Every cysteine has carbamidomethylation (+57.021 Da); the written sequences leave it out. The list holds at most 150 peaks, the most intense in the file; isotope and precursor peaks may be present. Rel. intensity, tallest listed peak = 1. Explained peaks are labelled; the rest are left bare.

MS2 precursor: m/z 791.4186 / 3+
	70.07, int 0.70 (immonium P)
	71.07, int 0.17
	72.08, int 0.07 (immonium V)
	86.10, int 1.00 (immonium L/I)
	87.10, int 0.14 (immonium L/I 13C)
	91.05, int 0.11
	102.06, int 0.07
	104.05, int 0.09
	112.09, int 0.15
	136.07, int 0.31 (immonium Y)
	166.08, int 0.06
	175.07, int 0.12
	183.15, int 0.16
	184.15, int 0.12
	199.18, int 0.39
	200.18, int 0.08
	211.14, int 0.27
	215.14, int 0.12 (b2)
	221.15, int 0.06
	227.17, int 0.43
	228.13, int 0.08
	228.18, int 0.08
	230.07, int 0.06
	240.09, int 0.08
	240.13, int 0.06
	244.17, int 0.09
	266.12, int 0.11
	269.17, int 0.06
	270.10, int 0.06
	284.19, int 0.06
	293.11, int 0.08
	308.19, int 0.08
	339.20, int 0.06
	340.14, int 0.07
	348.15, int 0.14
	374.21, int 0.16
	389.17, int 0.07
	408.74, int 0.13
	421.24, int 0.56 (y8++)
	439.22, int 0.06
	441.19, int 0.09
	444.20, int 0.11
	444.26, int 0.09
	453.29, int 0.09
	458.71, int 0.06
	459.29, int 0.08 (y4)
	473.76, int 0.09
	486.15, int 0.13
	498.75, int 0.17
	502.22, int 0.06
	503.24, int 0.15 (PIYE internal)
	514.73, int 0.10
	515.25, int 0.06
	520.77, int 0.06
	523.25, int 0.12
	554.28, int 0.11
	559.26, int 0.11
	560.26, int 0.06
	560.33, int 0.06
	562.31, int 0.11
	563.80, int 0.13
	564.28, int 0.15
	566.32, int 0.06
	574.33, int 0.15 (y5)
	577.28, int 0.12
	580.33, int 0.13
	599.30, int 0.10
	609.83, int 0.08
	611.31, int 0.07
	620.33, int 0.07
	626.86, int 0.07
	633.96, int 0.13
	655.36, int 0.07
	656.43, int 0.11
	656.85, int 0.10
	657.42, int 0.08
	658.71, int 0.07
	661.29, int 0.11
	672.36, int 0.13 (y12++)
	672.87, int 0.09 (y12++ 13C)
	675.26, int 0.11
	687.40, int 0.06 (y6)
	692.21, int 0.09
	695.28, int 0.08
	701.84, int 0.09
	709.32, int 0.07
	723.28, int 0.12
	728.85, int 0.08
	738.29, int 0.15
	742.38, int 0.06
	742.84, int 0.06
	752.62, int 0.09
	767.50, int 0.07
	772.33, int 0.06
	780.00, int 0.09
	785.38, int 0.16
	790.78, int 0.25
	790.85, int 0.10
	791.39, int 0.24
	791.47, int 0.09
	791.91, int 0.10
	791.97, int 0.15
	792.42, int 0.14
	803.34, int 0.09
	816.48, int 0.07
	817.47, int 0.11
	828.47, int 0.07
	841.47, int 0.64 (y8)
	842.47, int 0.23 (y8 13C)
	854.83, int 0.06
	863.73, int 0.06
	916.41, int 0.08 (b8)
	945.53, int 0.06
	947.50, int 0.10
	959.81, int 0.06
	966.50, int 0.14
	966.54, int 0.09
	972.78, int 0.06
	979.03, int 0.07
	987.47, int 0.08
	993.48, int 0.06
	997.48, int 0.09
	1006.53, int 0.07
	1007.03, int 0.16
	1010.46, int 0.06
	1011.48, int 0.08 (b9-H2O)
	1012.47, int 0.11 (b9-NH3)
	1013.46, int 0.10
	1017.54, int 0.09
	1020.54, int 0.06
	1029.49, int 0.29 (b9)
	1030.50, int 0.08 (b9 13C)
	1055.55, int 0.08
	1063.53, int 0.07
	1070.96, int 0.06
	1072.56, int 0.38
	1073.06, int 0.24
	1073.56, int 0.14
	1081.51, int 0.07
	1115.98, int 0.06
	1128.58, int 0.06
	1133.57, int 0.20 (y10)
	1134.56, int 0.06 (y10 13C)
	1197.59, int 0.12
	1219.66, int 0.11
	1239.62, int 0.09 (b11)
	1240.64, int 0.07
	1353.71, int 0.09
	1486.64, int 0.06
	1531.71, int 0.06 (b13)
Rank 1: ITAWNSDQLPIYEPGLDNVVK [highly likely]
Modifications: none; Molecular formula: C108H166N26O34; Calculated mass: 2371.2060 Da; Intensity explained: 29%; Backbone bonds with an ion: 8 of 20; Protein match: UDP-glucose 6-dehydrogenase (L484_021004, W9R4P1); Location: 39-59; Observed mass: 2371.234 Da; Order taken from the database: I1-T2, A3-Q8, P10-I11, Y12-E13, P14-G15, N18-K21

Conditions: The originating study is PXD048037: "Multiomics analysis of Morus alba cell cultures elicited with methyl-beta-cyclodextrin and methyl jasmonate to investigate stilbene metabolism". The sample under study is from Morus alba. The sample: material: suspension culture cells; extract: total protein, phenol extraction, tryptic digest. Proteins were subjected to digestion with trypsin. Fragmentation was carried out by CID, with 6550 iFunnel Q-TOF LC/MS as the instrument.